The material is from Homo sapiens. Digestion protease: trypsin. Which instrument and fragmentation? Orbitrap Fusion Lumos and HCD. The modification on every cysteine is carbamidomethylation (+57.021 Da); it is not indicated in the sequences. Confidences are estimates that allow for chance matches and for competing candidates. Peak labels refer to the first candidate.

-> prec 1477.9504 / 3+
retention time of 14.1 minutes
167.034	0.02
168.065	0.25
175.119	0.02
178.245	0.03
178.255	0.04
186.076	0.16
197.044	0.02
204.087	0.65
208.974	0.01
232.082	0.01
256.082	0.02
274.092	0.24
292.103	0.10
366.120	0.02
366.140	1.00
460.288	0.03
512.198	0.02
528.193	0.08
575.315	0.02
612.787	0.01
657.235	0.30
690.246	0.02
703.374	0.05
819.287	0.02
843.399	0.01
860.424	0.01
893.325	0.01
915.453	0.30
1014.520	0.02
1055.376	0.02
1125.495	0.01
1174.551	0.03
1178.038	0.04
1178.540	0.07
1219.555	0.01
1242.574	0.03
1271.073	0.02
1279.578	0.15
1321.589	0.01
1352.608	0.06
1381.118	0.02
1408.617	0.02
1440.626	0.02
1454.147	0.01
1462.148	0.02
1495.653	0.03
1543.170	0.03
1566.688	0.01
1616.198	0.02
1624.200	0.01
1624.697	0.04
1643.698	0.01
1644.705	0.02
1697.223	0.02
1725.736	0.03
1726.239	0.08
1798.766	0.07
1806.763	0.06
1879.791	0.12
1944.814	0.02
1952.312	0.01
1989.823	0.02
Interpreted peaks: 175.119 is y(1) +R; 460.288 is y(4) +TAI; 575.315 is y(5) +D; 703.374 is y(6) +Q; 915.453 is y(8) +PD; 1014.520 is y(9) +V; 1174.551 is y(10) +C; 1321.589 is y(11) +M(ox); 1408.617 is y(12) +S; 1495.653 is y(13) +S; 1566.688 is y(14) +A; 860.424 is b(8); 1440.626 is b(13); 843.399 is b(8)-NH3; 168.065 is ox HexNAc-2H2O; 186.076 is ox HexNAc-H2O; 204.087 is ox HexNAc; 366.140 is ox HexHexNAc; 512.198 is ox HexHexNAcFuc; 528.193 is ox Hex2HexNAc; 1178.038 is Y0^2+; 1279.578 is Y1^2+; 1352.608 is Y1+Fuc^2+; 1381.118 is Y2^2+; 1454.147 is Y2+Fuc^2+; 1462.148 is Y3^2+; 1543.170 is Y4^2+; 1624.200 is Y5^2+; 1178.540 is Y0^2+ iso1; 1624.697 is Y5^2+ iso1
Best hit: GLTFQQNASSM(ox)CVPDQDTAIR plus an N-glycan near 2077 Da; its composition is open
Probability correct: 0.90